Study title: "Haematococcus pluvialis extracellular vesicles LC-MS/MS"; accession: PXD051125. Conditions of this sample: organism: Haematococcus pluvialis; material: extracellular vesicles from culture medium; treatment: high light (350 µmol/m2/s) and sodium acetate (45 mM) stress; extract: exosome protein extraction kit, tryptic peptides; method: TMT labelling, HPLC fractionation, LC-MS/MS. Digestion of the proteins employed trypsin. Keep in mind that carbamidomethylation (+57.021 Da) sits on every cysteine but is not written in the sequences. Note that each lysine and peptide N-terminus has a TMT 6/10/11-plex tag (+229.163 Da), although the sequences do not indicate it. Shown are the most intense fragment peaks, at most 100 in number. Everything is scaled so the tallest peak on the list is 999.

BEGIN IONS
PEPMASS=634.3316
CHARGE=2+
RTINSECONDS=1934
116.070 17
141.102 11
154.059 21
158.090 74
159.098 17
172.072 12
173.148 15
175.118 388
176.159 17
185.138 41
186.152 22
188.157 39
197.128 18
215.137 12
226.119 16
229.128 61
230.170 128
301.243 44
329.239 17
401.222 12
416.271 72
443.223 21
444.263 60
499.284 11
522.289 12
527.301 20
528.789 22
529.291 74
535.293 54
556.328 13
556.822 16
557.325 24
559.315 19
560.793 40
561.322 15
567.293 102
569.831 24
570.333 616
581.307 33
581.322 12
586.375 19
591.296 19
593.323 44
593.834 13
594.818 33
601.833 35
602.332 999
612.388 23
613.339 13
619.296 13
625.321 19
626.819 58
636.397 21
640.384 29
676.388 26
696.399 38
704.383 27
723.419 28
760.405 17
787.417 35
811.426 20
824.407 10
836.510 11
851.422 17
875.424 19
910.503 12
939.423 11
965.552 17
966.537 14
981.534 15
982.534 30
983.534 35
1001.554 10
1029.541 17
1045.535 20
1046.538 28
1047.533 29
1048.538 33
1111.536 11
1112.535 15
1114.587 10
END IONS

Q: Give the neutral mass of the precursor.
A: 1266.649 Da = 2 × (m/z − 1.00728).

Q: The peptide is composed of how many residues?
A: 8 amino acid residues.

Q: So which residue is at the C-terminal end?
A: R, arginine.

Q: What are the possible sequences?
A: VDM(ox)LM(ox)LER
Certainty: firm, 99%

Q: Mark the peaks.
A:
- 158.090: y_1-NH3
- 175.118: y_1
- 230.170: tag ion
- 301.243: a_1
- 329.239: b_1
- 416.271: a_2
- 444.263: b_2
- 527.301: b_3-CH4SO
- 591.296: b_3
- 602.332: p-CH4SO++
- 625.321: p-H2O++
- 640.384: b_4-CH4SO
- 676.388: a_4
- 704.383: b_4
- 760.405: y_6-CH4SO
- 787.417: b_5-CH4SO
- 824.407: y_6
- 851.422: b_5
- 875.424: y_7-CH4SO
- 939.423: y_7
- 1029.541: b_7-CH4SO

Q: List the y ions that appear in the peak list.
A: y1, y6 and y7.

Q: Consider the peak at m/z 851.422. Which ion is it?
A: m/z 851.422 = b_5; the first 5 residues (VDMLM), charge 1+.

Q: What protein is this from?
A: Clathrin heavy chain (HaLaN_25107, A0A6A0A3P0, Haematococcus lacustris), residues 67 to 74.